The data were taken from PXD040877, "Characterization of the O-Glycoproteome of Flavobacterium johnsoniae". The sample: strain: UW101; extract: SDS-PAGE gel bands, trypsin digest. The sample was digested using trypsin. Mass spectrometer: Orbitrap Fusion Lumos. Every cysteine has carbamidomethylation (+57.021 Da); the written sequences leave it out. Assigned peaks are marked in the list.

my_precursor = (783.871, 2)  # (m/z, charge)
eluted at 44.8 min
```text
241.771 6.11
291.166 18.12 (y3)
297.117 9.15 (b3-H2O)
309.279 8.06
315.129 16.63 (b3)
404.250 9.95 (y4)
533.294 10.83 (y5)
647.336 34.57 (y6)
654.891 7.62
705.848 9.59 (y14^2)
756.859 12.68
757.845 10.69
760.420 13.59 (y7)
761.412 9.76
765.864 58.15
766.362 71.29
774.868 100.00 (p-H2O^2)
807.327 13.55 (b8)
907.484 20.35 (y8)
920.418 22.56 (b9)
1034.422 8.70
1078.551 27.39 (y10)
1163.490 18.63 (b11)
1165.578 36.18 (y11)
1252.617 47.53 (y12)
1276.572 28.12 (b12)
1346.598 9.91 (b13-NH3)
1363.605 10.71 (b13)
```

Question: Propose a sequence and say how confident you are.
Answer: (ac)-NGTSSGNFLNELSGK (90%)